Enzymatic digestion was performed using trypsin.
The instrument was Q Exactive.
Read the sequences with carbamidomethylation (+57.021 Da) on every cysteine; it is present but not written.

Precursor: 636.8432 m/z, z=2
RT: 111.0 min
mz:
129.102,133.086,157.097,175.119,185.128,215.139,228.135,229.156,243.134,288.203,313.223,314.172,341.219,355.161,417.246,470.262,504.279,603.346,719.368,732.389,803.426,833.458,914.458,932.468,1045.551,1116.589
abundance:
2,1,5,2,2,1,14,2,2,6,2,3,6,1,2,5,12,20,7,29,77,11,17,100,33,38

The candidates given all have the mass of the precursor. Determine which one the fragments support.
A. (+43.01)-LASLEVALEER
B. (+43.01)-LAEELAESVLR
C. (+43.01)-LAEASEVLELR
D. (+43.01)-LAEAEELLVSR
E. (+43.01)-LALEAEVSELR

The answer is E, (+43.01)-LALEAEVSELR. Matched b and y ions per candidate: 5 for A, 7 for B, 7 for C, 5 for D and 14 for E.

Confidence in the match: 85%
Assigned peaks: 129.102 -> a1 | 157.097 -> b1 | 175.119 -> y1 | 185.128 -> int AL | 215.139 -> int LE-CO | 228.135 -> b2 | 243.134 -> int LE | 288.203 -> y2 | 313.223 -> a3 | 314.172 -> int ALE | 341.219 -> b3 | 417.246 -> y3 | 470.262 -> b4 | 504.279 -> y4 | 603.346 -> y5 | 732.389 -> y6 | 803.426 -> y7 | 914.458 -> y8-H2O | 932.468 -> y8 | 1045.551 -> y9 | 1116.589 -> y10